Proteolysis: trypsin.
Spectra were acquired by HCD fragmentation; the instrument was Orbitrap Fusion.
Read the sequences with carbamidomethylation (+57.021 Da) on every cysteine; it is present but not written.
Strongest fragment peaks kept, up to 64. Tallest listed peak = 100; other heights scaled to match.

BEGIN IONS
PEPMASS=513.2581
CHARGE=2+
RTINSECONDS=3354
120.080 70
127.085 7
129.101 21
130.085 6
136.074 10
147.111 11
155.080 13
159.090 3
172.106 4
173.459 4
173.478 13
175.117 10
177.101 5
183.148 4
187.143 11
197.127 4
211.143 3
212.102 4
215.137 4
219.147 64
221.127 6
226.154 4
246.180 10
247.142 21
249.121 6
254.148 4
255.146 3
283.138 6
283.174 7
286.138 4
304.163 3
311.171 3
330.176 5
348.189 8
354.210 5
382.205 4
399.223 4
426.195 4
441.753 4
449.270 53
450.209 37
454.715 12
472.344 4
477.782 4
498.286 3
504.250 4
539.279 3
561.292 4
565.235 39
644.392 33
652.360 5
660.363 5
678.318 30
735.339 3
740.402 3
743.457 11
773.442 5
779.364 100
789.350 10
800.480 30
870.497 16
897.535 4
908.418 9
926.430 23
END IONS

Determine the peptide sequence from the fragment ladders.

The precursor sits at m/z 513.2581 with charge 2+, so the neutral mass is 1024.502 Da.

In the y series, reading runs from the C-terminus and begins at water plus a proton (19.018):
y1 175.117: +156.099 = R
y? 450.209: +275.092 = possibly M(+15.99) + Q (order not shown)
y? 565.235: +115.026 = D
y? 678.318: +113.083 = L/I
y? 779.364: +101.046 = T
y? 926.430: +147.066 = F
Delta (MH+ - last y): 99.08 = V

b series, reading in from the N-terminus, initial value a proton (1.007):
b2 247.142: +246.135 = possibly F + V (order not shown)
b3 348.189: +101.047 = T

From these steps alone: VFTLD[275.092 Da]R. L is written for L/I.

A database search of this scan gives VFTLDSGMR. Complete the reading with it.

The gap of 275.092 is SGM, calculated 275.094.
Whole peptide: calculated 1024.501 Da, measured 1024.502.

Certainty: confident, 99%
Ion assignments: y1 = 175.117; y4 = 450.209; y5 = 565.235; y6 = 678.318; y7 = 779.364; y8 = 926.430; b2 = 247.142; b3 = 348.189; y8-H2O = 908.418; y8-H2O^2+ = 454.715; b3-H2O = 330.176; a2 = 219.147; p-H2O^2+ = 504.250; int TL-CO = 187.143; int TL-H2O = 197.127; int TL = 215.137; int FT-CO = 221.127; int FT = 249.121; Imm-F = 120.080
Probable co-eluting peptide: AGPGVGDLIVK [z=2] - y1 = 147.111; y2 = 246.180; b4 = 283.138; b5 = 382.205; y4 = 472.344; y6 = 644.392; y7 = 743.457; y8 = 800.480; y9 = 897.535